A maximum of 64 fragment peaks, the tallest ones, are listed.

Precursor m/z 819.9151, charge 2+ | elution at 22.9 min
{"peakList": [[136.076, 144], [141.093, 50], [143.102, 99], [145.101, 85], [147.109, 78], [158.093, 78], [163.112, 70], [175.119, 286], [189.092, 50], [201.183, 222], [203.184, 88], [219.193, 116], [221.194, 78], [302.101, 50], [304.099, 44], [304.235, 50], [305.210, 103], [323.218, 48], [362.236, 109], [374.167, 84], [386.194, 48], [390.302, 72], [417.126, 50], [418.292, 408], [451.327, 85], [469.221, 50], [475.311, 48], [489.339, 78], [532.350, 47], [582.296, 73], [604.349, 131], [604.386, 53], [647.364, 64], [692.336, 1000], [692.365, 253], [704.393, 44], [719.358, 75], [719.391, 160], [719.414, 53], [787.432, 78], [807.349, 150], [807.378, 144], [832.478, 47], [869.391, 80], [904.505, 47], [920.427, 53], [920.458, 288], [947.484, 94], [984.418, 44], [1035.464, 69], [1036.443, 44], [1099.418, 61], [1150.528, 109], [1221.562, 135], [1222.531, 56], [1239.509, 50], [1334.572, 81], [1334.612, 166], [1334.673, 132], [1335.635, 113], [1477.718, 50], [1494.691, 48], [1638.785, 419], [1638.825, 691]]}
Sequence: (+304.21)-LADDIN(+0.98)GMISER
Reliability: very high
Could also be: -
Chemical formula: C61[13C]7H115N18[15N]O25S | Error: -4.9 ppm | Explained intensity: 48% | Bonds covered: 7 of 11 | Precursor neutral mass: 1637.816 Da
Annotated peaks: y_1 (175.12); y_6 (692.34); y_7 (807.38); y_8 (920.46); y_9 (1035.46); y_11 (1221.56); b_1 (418.29); b_2 (489.34); b_3 (604.35); b_4 (719.39); b_5 (832.48); b_6 (947.48); y_1-NH3 (158.09); y_3-NH3 (374.17); a_1 (390.30); parent (1638.83); int ADD (302.10); int N(+0.98)GM (304.10)

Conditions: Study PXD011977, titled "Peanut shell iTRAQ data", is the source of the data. Organism(s): Arachis hypogaea. Recorded for this sample: run type: fraction series; material: shell; extract: high-pH reversed-phase peptide fraction; itraq channels: mixed treatment conditions. The peptides result from digestion with trypsin. Run on TripleTOF 5600.